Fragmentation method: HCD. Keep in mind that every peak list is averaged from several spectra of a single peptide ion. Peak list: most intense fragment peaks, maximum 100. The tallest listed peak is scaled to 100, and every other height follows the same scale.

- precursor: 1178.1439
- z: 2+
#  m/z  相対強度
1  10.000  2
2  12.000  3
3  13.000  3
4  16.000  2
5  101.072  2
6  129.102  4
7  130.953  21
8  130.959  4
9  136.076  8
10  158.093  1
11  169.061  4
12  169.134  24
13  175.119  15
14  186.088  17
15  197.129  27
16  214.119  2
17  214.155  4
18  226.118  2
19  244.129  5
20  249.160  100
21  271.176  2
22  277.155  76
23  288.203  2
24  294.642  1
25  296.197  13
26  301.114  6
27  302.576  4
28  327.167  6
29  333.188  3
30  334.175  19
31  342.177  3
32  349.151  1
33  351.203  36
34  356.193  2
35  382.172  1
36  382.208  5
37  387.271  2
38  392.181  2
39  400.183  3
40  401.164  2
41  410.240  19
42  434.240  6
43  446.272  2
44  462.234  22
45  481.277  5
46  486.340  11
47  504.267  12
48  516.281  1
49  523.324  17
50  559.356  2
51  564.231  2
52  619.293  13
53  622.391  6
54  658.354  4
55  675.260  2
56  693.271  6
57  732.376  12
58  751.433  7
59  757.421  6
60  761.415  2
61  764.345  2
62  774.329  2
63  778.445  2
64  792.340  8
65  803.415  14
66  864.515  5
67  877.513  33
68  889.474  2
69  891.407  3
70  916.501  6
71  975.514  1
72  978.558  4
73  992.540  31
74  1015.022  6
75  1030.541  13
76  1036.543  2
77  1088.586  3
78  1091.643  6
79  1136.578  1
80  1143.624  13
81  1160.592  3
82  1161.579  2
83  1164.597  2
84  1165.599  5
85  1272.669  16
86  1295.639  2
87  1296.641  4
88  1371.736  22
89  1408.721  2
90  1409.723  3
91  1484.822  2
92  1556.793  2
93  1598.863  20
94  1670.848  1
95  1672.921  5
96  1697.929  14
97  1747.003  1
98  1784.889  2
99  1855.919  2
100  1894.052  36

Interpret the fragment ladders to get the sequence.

The precursor sits at m/z 1178.1439 with charge 2+, so the neutral mass is 2354.273 Da.

y ions: C-terminus first, starting mass water plus a proton (19.018):
y ion 504.267: +485.249 = a stretch of undetermined residues
y ion 619.293: +115.026 = D
y ion 732.376: +113.083 = L/I
y ion 803.415: +71.039 = A
y ion 916.501: +113.086 = L/I
y ion 1030.541: +114.040 = N
y ion 1143.624: +113.083 = L/I
y ion 1272.669: +129.045 = E
y ion 1371.736: +99.067 = V
y ion 1484.822: +113.086 = L/I
y ion 1598.863: +114.041 = N
y ion 1697.929: +99.066 = V
y ion 1894.052: +196.123 = a gap consistent with P + V
Spacing between the final y ion and MH+: 461.23 = a stretch of undetermined residues

Here is the b series, read from the N-terminus and starting from a proton (1.007):
b2 277.155: +276.148 = a gap consistent with L/I + Y
b3 334.175: +57.020 = G
b4 462.234: +128.059 = Q
b6 658.354: +196.120 = a gap consistent with P + V
b7 757.421: +99.067 = V

These singly charged ions give only part of the sequence: [276.148 Da]GQ[196.120 Da]VNLVELNLALD[485.249 Da]. Leu and Ile weigh the same, so both are written L.

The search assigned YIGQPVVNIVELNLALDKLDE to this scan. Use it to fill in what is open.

276.148: YI, 276.147 by calculation
196.120: PV, 196.121 by calculation
485.249: KLDE, 485.249 by calculation
The whole peptide comes to 2354.273 Da, against 2354.273 measured.

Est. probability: 99%
Explained peaks: y(4) 504.267, y(5) 619.293, y(6) 732.376, y(7) 803.415, y(8) 916.501, y(9) 1030.541, y(10) 1143.624, y(11) 1272.669, y(12) 1371.736, y(13) 1484.822, y(14) 1598.863, y(15) 1697.929, y(17) 1894.052, b(2) 277.155, b(3) 334.175, b(4) 462.234, b(6) 658.354, b(7) 757.421, a(2) 249.160, a(4) 434.240, GQ-CO internal 158.093, PV-CO internal 169.134, GQ internal 186.088, PV internal 197.129, VN internal 214.119, QP internal 226.118, DK internal 244.129, PVV internal 296.197, GQPV internal 382.208, PVVN internal 410.240, PVVNI internal 523.324, PVVNIV internal 622.391, imm(Q) 101.072, imm(Y) 136.076